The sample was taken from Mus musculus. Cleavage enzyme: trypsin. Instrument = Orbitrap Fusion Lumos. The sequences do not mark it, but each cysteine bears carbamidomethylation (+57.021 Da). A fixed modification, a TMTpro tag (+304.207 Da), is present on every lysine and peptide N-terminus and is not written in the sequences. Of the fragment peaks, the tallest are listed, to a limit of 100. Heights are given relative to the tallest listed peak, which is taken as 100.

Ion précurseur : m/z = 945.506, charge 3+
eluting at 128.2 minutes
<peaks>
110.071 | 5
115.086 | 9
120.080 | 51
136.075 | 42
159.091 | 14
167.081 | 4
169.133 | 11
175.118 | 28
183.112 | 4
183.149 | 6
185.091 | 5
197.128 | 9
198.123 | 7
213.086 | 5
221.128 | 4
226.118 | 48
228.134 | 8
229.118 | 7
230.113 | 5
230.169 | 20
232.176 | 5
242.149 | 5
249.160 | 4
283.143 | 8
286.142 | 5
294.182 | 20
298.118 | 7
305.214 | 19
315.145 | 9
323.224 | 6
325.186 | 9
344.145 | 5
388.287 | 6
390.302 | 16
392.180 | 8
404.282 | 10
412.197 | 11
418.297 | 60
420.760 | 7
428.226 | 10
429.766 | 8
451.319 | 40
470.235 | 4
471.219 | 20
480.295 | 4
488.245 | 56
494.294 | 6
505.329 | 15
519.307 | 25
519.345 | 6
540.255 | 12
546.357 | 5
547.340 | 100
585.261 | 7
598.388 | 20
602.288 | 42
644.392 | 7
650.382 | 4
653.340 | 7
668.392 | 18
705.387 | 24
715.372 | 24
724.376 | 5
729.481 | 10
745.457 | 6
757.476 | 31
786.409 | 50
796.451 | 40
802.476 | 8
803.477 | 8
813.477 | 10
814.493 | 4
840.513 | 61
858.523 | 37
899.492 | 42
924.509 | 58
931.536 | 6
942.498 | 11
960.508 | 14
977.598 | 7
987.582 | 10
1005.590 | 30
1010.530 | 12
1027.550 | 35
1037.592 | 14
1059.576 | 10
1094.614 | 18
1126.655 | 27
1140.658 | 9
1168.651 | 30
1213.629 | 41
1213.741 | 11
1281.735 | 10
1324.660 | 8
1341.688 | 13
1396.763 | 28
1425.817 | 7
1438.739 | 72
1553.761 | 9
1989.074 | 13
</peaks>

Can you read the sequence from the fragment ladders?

Precursor m/z 945.506 at 3+ works out to 2833.496 Da neutral mass.

We read the y series from the C-terminus, starting from water plus a proton (19.018):
y1 175.118: +156.100 = R
y? 488.245: +313.127 = a stretch of undetermined residues
y? 602.288: +114.043 = N
y? 715.372: +113.084 = L/I
y? 786.409: +71.037 = A
y? 899.492: +113.083 = L/I
y? 1027.550: +128.058 = Q
y? 1213.629: +186.079 = W
y? 1341.688: +128.059 = Q
y? 1438.739: +97.051 = P
y? 1553.761: +115.022 = D
From the last y ion to the whole peptide (MH+): 1280.74 = a stretch of undetermined residues

b fragments, read from the N-terminus, starting with one proton (1.007):
b1 418.297: +417.290 = L/I with the terminal +304.21
b2 547.340: +129.043 = E
b3 644.392: +97.052 = P
b4 757.476: +113.084 = L/I
b5 858.523: +101.047 = T
b6 1005.590: +147.067 = F
b7 1168.651: +163.061 = Y
b8 1281.735: +113.084 = L/I
b9 1396.763: +115.028 = D

From these steps alone: LEPLTFYLDPQWQLALN[313.127 Da]R. Each L may be isoleucine.

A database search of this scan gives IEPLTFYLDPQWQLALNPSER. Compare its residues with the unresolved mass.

PSE weighs 313.127, for the gap of 313.127.
Whole peptide: calculated 2833.498 Da, measured 2833.496.

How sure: 0.99
Peaks accounted for: y1 at 175.118, y4 at 488.245, y5 at 602.288, y6 at 715.372, y7 at 786.409, y8 at 899.492, y9 at 1027.550, y10 at 1213.629, y11 at 1341.688, y12 at 1438.739, y13 at 1553.761, b1 at 418.297, b2 at 547.340, b3 at 644.392, b4 at 757.476, b5 at 858.523, b6 at 1005.590, b7 at 1168.651, b8 at 1281.735, b9 at 1396.763, y4-H2O at 470.235, y4-NH3 at 471.219, y5-NH3 at 585.261, y9-NH3 at 1010.530, y11-NH3 at 1324.660, b5-H2O at 840.513, b6-H2O at 987.582, a1 at 390.302, a2 at 519.345, a4 at 729.481, a6 at 977.598, a7 at 1140.658, PS-H2O internal at 167.081, PS internal at 185.091, PQ-CO internal at 198.123, DP internal at 213.086, PQ internal at 226.118, LN internal at 228.134, LD internal at 229.118, QL internal at 242.149, QW internal at 315.145, LNP internal at 325.186, YLD internal at 392.180, PQW internal at 412.197, WQL internal at 428.226, PQWQ internal at 540.255, PQWQL internal at 653.340, PQWQLA internal at 724.376, F immonium at 120.080, Y immonium at 136.075, W immonium at 159.091, cleaved tag at 305.214
Looks chimeric with: ISYQQLGAVLDDVPVQGFFK, 3+, precursor 944.86. Ions: y1 at 451.319, b2 at 505.329, y2 at 598.388, b3 at 668.392, y3 at 745.457, b4 at 796.451, y4 at 802.476, b5 at 924.509, b6 at 1037.592, b7 at 1094.614, y7 at 1126.655